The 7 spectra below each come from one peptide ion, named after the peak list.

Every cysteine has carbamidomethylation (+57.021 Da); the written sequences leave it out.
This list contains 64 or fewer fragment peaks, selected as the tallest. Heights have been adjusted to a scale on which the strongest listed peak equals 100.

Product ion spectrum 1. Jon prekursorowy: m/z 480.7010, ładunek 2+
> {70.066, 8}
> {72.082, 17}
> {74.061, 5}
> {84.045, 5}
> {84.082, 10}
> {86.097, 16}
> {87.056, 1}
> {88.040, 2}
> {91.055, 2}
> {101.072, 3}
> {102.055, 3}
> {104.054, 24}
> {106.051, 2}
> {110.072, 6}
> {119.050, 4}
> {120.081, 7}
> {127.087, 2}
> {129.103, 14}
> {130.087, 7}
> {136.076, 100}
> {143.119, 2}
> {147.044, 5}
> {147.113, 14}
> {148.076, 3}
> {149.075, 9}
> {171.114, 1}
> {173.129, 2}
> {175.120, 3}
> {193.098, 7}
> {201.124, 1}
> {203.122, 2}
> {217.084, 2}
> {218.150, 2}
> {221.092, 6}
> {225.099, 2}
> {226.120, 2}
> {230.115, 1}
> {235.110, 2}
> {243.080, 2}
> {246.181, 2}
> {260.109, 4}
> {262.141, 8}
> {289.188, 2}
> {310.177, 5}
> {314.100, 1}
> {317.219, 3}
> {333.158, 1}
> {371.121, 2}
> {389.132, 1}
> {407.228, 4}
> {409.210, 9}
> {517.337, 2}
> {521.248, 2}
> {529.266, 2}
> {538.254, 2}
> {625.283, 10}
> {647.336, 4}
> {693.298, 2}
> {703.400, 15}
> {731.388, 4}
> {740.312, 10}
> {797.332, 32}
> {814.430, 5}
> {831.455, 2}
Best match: YGDSEFDK
P(correct): 0.99
Next best: none found
Fragment ions: 84.045 = imm E-18 | 84.082 = imm K-17 | 88.040 = imm D | 102.055 = imm E | 120.081 = imm F | 129.103 = y1-18 | 130.087 = y1-17 | 136.076 = imm Y | 147.113 = y1 | 193.098 = a2 | 217.084 = int. SE | 221.092 = b2 | 262.141 = y2 | 389.132 = int. GDSE | 409.210 = y3 | 538.254 = y4 | 625.283 = y5 | 740.312 = y6 | 797.332 = y7

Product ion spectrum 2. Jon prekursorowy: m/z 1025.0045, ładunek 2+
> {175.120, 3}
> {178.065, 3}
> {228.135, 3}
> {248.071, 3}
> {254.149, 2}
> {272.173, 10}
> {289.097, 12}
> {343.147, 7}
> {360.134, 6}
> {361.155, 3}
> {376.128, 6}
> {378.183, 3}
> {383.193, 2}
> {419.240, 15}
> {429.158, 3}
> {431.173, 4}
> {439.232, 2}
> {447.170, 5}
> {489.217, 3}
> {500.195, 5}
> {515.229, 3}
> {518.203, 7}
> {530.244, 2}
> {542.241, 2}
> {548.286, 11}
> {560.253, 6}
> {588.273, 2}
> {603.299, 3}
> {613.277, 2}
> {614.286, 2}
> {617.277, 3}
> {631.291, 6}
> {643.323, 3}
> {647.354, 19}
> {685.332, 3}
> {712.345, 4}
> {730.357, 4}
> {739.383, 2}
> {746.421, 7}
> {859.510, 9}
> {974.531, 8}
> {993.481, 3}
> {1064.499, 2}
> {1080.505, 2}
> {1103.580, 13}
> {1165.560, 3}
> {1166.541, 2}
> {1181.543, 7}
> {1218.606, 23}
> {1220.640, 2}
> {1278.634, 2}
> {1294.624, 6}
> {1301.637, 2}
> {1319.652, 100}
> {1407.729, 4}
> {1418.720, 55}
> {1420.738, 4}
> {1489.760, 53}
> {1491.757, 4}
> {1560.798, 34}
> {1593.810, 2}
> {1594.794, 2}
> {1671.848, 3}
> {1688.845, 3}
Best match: LSCQAAVTDEDLVVEFPR
P(correct): 0.99
Next best: none found
Fragment ions: 175.120 = y1 | 248.071 = int. SC | 272.173 = y2 | 289.097 = int. CQ | 343.147 = b3-18 | 360.134 = int. CQA | 361.155 = b3 | 376.128 = int. SCQ | 419.240 = y3 | 431.173 = int. CQAA | 447.170 = int. SCQA | 489.217 = b4 | 542.241 = b5-18 | 548.286 = y4 | 560.253 = b5 | 603.299 = a6 | 613.277 = b6-18 | 631.291 = b6 | 647.354 = y5 | 712.345 = b7-18 | 730.357 = b7 | 746.421 = y6 | 859.510 = y7 | 974.531 = y8 | 1103.580 = y9 | 1218.606 = y10 | 1301.637 = y11-18 | 1319.652 = y11 | 1418.720 = y12 | 1489.760 = y13 | 1560.798 = y14 | 1688.845 = y15

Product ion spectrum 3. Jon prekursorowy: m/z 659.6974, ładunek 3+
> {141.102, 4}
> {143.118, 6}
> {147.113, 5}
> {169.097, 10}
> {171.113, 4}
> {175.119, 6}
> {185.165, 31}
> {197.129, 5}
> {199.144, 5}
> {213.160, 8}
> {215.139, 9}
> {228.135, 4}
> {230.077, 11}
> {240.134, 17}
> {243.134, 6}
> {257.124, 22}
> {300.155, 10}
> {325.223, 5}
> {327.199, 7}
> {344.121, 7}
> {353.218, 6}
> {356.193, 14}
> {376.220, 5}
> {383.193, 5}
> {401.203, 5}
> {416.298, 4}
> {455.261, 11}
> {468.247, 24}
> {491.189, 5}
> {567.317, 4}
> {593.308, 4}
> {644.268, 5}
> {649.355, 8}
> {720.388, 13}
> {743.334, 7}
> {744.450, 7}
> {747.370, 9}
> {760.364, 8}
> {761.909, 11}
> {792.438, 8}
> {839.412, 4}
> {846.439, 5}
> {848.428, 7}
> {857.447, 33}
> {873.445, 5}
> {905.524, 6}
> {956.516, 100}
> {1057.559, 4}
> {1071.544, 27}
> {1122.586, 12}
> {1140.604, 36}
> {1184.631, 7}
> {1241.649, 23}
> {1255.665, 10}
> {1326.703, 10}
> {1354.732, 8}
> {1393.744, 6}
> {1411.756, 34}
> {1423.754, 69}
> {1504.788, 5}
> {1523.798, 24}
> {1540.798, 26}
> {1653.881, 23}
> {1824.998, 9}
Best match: GAQVVVPAALDPDVNDKIR
P(correct): 0.99
Next best: none found
Fragment ions: 175.119 = y1 | 240.134 = int. PAA | 257.124 = b3 | 300.155 = int. ALD | 353.218 = int. PAAL | 356.193 = b4 | 416.298 = y3 | 455.261 = b5 | 468.247 = int. PAALD | 761.909 = y14^2 | 956.516 = y8 | 1071.544 = y9 | 1184.631 = y10 | 1255.665 = y11 | 1326.703 = y12 | 1423.754 = y13

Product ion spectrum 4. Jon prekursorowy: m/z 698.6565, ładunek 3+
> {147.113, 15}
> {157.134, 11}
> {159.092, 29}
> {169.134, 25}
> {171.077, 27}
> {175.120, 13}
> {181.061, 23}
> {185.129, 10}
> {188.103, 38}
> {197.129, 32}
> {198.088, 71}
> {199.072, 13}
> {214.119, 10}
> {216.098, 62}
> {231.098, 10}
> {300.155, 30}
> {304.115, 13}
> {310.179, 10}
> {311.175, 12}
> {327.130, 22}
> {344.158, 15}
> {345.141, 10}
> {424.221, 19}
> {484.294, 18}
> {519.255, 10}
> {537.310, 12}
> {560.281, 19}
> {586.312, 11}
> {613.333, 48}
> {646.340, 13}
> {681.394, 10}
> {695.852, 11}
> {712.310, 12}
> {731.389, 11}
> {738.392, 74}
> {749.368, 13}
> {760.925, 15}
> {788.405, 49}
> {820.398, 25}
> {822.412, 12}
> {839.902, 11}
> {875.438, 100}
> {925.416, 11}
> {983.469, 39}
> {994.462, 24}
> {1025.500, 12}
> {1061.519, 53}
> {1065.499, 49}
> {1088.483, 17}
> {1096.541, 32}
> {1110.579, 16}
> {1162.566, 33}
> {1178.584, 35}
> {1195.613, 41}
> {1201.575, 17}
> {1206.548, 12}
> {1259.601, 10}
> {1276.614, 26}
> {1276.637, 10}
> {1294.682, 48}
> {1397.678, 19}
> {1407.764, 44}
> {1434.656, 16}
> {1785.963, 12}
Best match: NTEATSDVNTWSGGHLNYK
P(correct): 0.99
Next best: none found
Fragment ions: 147.113 = y1 | 159.092 = imm W | 188.103 = a2 | 198.088 = b2-18 | 199.072 = b2-17 | 216.098 = b2 | 304.115 = int. TSD | 310.179 = y2 | 327.130 = b3-18 | 345.141 = b3 | 424.221 = y3 | 537.310 = y4 | 731.389 = y6 | 788.405 = y7 | 839.902 = y15^2 | 875.438 = y8 | 1061.519 = y9 | 1162.566 = y10 | 1276.614 = y11

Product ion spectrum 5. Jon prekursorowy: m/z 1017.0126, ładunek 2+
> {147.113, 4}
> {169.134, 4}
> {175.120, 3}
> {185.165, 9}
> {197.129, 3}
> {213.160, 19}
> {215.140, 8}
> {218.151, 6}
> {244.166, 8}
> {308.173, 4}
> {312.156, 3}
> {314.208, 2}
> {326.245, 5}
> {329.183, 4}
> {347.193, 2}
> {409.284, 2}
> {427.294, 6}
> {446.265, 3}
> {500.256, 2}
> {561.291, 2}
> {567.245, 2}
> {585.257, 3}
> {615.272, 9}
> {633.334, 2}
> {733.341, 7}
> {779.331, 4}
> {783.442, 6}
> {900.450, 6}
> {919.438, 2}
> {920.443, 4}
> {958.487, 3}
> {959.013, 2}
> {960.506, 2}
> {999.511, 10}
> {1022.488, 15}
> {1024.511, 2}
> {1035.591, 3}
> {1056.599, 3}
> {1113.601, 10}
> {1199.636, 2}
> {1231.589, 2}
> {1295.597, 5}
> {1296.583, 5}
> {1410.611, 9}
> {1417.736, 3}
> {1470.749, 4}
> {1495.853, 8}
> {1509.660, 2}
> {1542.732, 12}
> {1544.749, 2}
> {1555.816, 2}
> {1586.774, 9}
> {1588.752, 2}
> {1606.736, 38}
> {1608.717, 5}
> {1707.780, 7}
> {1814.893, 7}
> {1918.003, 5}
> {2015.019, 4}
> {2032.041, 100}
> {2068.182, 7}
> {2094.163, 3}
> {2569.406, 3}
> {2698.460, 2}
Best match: LVITPVDGSEPYEEM[Oxidation]IPK
P(correct): 0.99
Next best: none found
Fragment ions: 147.113 = y1 | 185.165 = a2 | 213.160 = b2 | 244.166 = y2 | 312.156 = int. PVD | 314.208 = int. VIT | 326.245 = b3 | 409.284 = b4-18 | 427.294 = b4 | 585.257 = int. PVDGSE | 633.334 = y5 | 779.331 = int. PYEEM[Oxidation]I | 958.487 = y8-64 | 1022.488 = y8 | 1231.589 = y11-64 | 1295.597 = y11 | 1410.611 = y12 | 1542.732 = y14-64 | 1606.736 = y14 | 1707.780 = y15

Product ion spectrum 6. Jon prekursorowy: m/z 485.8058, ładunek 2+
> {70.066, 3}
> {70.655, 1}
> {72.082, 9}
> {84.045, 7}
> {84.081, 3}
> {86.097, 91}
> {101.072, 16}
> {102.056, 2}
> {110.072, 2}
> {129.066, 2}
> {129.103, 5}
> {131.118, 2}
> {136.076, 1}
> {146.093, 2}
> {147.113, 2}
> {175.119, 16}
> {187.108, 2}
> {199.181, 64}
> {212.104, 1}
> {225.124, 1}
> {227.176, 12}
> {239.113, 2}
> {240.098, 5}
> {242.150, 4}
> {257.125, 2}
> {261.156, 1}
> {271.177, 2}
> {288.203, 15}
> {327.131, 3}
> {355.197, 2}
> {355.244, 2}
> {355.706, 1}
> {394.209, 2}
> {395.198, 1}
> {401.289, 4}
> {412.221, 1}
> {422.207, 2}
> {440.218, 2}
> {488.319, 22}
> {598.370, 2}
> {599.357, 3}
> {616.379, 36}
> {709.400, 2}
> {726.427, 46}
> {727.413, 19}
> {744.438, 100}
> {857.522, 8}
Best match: LIQQSILR
P(correct): 0.99
Next best: none found
Fragment ions: 84.045 = imm Q-17 | 86.097 = imm L/I | 101.072 = imm Q | 175.119 = y1 | 199.181 = a2 | 227.176 = b2 | 242.150 = int. IQ | 257.125 = int. QQ | 271.177 = y2-17 | 288.203 = y2 | 401.289 = y3 | 488.319 = y4 | 598.370 = y5-18 | 599.357 = y5-17 | 616.379 = y5 | 726.427 = y6-18 | 727.413 = y6-17 | 744.438 = y6 | 857.522 = y7

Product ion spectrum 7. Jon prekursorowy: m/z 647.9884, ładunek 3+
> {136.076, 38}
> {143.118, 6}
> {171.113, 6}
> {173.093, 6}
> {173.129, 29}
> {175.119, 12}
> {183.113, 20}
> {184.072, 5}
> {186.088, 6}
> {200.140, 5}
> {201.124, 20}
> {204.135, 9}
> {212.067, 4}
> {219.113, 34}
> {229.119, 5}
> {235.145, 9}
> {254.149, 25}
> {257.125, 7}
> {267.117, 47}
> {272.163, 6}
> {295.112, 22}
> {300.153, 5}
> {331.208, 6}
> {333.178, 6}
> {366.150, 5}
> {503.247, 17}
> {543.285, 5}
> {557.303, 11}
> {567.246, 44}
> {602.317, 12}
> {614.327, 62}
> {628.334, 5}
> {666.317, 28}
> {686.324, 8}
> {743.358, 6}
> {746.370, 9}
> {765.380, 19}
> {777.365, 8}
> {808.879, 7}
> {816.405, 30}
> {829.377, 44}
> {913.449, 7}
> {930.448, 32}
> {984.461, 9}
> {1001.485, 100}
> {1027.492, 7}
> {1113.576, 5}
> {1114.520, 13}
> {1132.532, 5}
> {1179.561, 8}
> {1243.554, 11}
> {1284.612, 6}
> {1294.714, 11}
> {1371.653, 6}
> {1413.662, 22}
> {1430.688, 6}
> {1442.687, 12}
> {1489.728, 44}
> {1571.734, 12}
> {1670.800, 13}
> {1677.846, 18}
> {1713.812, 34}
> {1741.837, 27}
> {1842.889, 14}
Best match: VTAVEAKEDGIYVSM[Oxidation]EGK
P(correct): 0.99
Next best: none found
Fragment ions: 136.076 = imm Y | 173.129 = a2 | 183.113 = b2-18 | 201.124 = b2 | 204.135 = y2 | 254.149 = b3-18 | 272.163 = b3 | 333.178 = y3 | 503.247 = y5-64 | 567.246 = y5 | 602.317 = y6-64 | 666.317 = y6 | 686.324 = y12^2 | 765.380 = y7-64 | 777.365 = y14-18^2 | 829.377 = y7 | 1113.576 = b11 | 1114.520 = y10 | 1179.561 = y11-64 | 1243.554 = y11 | 1371.653 = y12 | 1442.687 = y13 | 1571.734 = y14 | 1670.800 = y15 | 1677.846 = y16-64 | 1741.837 = y16 | 1842.889 = y17

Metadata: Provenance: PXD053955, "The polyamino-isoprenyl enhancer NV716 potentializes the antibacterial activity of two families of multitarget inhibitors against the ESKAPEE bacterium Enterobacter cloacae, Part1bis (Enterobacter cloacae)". Biological source: Enterobacter cloacae. Protease for the digest: trypsin. The instrument was Q Exactive Plus. Fragment peaks have been charge-reduced to 1+ wherever their charge could be determined.